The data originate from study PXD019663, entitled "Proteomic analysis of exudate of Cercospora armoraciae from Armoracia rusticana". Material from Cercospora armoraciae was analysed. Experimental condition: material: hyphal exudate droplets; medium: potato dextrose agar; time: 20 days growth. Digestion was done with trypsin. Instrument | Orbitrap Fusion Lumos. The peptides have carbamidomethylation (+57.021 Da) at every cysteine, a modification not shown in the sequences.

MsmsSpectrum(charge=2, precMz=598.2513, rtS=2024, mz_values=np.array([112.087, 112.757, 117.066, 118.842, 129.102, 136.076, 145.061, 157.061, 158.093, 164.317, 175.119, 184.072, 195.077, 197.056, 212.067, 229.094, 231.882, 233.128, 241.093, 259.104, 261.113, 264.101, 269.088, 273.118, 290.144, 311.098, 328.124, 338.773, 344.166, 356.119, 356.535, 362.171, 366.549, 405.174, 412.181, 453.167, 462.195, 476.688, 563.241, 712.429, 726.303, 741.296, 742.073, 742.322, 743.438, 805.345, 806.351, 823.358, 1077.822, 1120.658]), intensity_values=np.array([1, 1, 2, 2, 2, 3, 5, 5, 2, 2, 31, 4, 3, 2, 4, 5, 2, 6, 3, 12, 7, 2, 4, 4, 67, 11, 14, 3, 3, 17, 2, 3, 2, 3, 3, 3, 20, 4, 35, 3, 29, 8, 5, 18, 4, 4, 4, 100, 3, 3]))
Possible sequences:
  SGNNPYTGDDR - 0.99
Mods: none; Molecular formula: C47H70N16O21; Theoretical neutral mass: 1194.4901 Da; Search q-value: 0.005; Protein: Cell wall glycoprotein (CKM354_000458700, A0A9P3CK71); Specificity: one end was not made by the enzyme
Assignments:
112.09	immonium R-NH3
117.07	a2
136.08	immonium Y
145.06	b2
158.09	y1-NH3
175.12	y1
229.09	internal NN
241.09	b3-H2O
259.10	b3
273.12	y2-NH3
290.14	y2
356.12	b4-NH3
362.17	internal PYT
405.17	y3
412.18	y7(2+)
462.20	y4
563.24	y5
726.30	y6
805.35	y7-H2O
823.36	y7